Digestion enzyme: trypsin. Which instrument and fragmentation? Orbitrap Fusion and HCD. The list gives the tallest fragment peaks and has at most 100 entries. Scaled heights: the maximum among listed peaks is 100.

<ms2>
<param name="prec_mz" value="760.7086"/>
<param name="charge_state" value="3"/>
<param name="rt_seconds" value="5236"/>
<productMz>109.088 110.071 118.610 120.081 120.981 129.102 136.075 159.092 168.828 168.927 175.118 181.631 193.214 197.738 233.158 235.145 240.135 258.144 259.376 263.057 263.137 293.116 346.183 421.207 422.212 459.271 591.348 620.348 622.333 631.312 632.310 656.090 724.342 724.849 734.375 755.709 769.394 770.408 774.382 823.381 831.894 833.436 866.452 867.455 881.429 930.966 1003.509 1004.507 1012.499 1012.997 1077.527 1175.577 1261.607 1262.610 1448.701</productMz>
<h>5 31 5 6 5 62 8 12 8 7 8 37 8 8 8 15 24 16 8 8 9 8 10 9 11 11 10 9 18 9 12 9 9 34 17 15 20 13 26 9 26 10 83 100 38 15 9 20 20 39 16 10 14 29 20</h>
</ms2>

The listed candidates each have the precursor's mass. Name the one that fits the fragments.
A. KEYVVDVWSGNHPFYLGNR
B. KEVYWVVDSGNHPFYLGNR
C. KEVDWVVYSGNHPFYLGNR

A, that is, KEYVVDVWSGNHPFYLGNR.

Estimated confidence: almost certain, 99%
Assigned peaks: H immonium at 110.071 | F immonium at 120.081 | Y immonium at 136.075 | W immonium at 159.092 | y1 at 175.118 | b2-H2O at 240.135 | b2 at 258.144 | y3 at 346.183 | b3 at 421.207 | y4 at 459.271 | y5 at 622.333 | y11(2+) at 631.312 | y12(2+) at 724.342 | b6 at 734.375 | y6 at 769.394 | b7 at 833.436 | y7 at 866.452 | y8 at 1003.509 | y11 at 1261.607